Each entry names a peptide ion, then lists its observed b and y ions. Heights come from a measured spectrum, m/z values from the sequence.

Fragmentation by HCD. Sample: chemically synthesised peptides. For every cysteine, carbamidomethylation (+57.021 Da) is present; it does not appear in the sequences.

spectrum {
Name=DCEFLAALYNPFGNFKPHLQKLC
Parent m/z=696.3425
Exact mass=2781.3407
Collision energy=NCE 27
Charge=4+
m/z;Intensität;Zuordnung
179.048;31;y1
276.065;21;b2
292.133;10;y2
405.107;13;b3
529.282;37;y13^3
552.176;10;b4
567.296;9;y14^3
659.345;11;y16^3
665.260;6;b5
671.358;20;y11^2
683.024;16;y17^3
706.703;16;y18^3
744.398;10;y19^3
744.893;7;y12^2
793.419;100;y13^2
807.334;21;b7
850.440;37;y14^2
920.418;16;b8
931.972;30;y15^2
988.514;14;y16^2
1024.033;12;y17^2
1059.551;12;y18^2
}

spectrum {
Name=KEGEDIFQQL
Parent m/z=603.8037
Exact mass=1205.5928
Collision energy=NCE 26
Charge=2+
m/z;Intensität;Zuordnung
132.102;15;y1
260.160;42;y2
388.219;9;y3
410.198;11;b7^2
444.209;9;b4
474.227;23;b8^2
535.287;8;y4
538.256;17;b9^2
559.236;12;b5
672.320;100;b6
819.388;97;b7
947.447;88;b8
1075.505;21;b9
}

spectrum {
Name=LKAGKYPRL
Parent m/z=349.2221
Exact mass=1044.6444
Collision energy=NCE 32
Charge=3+
m/z;Intensität;Zuordnung
132.102;5;y1
193.132;4;y3^2
242.186;4;b2
288.203;7;y2
313.223;4;b3
338.711;3;y5^2
367.221;9;y6^2
385.256;100;y3
402.740;11;y7^2
466.787;9;y8^2
548.319;64;y4
676.414;8;y5
733.436;34;y6
804.473;36;y7
}

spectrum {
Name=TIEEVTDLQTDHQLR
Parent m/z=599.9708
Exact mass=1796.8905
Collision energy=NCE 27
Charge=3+
m/z;Intensität;Zuordnung
175.119;4;y1
215.139;19;b2
288.203;2;y2
416.262;2;y3
473.224;3;b4
505.773;6;y8^2
553.320;3;y4
563.286;4;y9^2
613.810;24;y10^2
663.344;20;y11^2
668.347;3;y5
727.865;18;y12^2
769.395;8;y6
792.387;100;y13^2
848.929;3;y14^2
897.454;7;y7
1010.538;3;y8
1226.612;2;y10
}